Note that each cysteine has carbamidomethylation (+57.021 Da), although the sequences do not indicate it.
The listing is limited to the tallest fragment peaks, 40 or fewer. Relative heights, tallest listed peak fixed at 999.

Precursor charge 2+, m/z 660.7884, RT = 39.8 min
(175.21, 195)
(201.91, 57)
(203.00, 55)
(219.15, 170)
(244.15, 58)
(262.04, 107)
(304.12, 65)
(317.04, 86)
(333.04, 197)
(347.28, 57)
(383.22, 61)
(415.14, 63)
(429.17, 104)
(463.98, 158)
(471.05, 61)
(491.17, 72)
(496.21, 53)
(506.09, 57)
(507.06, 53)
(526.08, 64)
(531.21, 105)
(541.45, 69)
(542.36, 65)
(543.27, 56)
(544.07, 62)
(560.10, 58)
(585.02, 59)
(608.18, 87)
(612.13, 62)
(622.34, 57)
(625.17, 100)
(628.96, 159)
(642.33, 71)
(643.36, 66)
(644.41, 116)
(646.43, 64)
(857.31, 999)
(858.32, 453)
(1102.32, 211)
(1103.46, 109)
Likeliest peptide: AM[Oxidation]NMPNDNIER [0.98]
Mods: oxidation on M2
Elemental formula: C51H85N17O20S2
Monoisotopic mass: 1319.5598 Da
Mass error: +1.8 ppm
Matched intensity: 62%
Backbone bonds with an ion: 8 of 10
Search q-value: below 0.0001
Protein's organism: Filifactor alocis
Observed mass: 1319.562 Da
Order not fixed by the main ion series: P5-N6, N8-I9
Interpreted peaks:
175.21,y1
304.12,y2
531.21,y4
646.43,y5
857.31,y7
429.17,y7 2+
1102.32,y9
625.17,y10 2+
219.15,b2
333.04,b3
463.98,b4
544.07,b5-NH3
858.32,y7 iso1
1103.46,y9 iso1

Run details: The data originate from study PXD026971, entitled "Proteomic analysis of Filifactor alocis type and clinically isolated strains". Sample organism: Filifactor alocis. The sample: material: cells; medium: fastidious anaerobe agar; time: 3 days; extract: tryptic digest (PreOmics iST). Peptides were produced with trypsin as the protease. Run on Orbitrap Fusion, fragmented with HCD. Expect fragment mass errors of up to 0.5 m/z.